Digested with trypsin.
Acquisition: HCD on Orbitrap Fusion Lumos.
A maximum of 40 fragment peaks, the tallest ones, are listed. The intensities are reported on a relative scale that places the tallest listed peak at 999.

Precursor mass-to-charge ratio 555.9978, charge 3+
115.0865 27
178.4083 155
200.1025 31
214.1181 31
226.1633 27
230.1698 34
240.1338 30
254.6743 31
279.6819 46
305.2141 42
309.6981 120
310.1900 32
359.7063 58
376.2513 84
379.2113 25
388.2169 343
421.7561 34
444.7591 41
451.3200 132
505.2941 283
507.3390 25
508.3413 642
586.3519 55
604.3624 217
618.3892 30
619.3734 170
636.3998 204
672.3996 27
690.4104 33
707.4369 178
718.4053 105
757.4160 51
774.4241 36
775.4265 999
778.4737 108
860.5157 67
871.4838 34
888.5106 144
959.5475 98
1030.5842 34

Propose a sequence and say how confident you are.
(+304.21)-AEVNGLAAQGK(+304.21)
How sure: very strong, 99%

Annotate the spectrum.
200.1025 (internal AQ), 214.1181 (internal VN), 226.1633 (y1++), 254.6743 (y2++), 305.2141 (whole tag), 310.1900 (y3-NH3++), 376.2513 (b1+), 451.3200 (y1+), 505.2941 (b2+), 508.3413 (y2+), 586.3519 (b3-H2O+), 604.3624 (b3+), 618.3892 (y3-H2O+), 619.3734 (y3-NH3+), 636.3998 (y3+), 690.4104 (y4-NH3+), 707.4369 (y4+), 718.4053 (b4+), 757.4160 (b5-H2O+), 775.4265 (b5+), 778.4737 (y5+), 860.5157 (a6+), 871.4838 (b6-NH3+), 888.5106 (b6+), 959.5475 (b7+), 1030.5842 (b8+)